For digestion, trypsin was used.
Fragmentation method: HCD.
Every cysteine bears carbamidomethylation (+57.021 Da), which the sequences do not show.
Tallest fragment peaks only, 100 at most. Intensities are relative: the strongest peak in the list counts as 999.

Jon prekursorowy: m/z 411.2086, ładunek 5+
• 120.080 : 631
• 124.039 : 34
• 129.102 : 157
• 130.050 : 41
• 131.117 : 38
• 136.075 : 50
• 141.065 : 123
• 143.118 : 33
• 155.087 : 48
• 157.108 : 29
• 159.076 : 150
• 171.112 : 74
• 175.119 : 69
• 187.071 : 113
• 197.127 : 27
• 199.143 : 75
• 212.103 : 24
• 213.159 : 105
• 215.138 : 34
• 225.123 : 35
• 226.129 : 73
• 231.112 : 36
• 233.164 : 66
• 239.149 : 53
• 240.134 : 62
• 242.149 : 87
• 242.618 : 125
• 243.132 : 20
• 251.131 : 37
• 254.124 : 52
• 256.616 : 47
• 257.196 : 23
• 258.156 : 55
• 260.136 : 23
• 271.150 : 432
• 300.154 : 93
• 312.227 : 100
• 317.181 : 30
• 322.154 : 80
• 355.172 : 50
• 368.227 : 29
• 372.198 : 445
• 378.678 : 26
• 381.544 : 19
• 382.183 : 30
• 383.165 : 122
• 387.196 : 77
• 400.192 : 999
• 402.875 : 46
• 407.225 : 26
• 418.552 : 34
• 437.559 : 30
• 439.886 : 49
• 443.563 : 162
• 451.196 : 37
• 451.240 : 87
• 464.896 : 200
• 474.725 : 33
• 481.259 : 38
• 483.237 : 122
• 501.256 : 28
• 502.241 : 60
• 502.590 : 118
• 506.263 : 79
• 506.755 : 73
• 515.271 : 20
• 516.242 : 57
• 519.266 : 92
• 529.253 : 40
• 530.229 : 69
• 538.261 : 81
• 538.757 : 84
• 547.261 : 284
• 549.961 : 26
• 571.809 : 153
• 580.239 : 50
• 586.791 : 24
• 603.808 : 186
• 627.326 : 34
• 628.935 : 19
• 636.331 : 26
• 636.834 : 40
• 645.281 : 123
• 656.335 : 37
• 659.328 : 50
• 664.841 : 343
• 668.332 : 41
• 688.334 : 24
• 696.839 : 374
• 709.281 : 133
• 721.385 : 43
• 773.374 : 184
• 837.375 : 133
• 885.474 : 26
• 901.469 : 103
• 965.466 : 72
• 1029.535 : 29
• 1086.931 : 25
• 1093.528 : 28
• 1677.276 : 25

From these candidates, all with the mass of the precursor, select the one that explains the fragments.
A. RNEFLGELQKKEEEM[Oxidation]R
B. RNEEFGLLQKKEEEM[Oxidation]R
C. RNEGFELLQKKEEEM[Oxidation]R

A.

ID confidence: 0.99
Marked peaks:
120.080  imm. F
143.118  internal-LG-CO
157.108  y1-H2O
159.076  internal-GE-CO
171.112  internal-LG
175.119  y1
187.071  internal-GE
215.138  internal-EL-CO
225.123  internal-EL-H2O
242.149  internal-LQ
243.132  internal-EL
254.124  b2-NH3
257.196  internal-KK
258.156  y2-CH4SO
271.150  b2
300.154  internal-LGE
322.154  y2
372.198  a3
382.183  b3-H2O
383.165  b3-NH3
387.196  y3-CH4SO
400.192  b3
402.875  y9+++
451.196  y3
451.240  y7-CH4SO++
464.896  y11+++
474.725  y7-NH3++
483.237  y7++
502.590  y12+++
516.242  y4-CH4SO
519.266  a4
529.253  b4-H2O
530.229  b4-NH3
538.261  y8-H2O++
538.757  y8-NH3++
547.261  b4
571.809  y9-CH4SO++
580.239  y4
603.808  y9++
636.331  y10-CH4SO++
636.834  y10-CH4SO++ isotope
645.281  y5-CH4SO
659.328  y10-H2O++
664.841  y11-CH4SO++
668.332  y10++
688.334  y11-NH3++
696.839  y11++
709.281  y5
773.374  y6-CH4SO
837.375  y6
901.469  y7-CH4SO
965.466  y7
1029.535  y8-CH4SO
1093.528  y8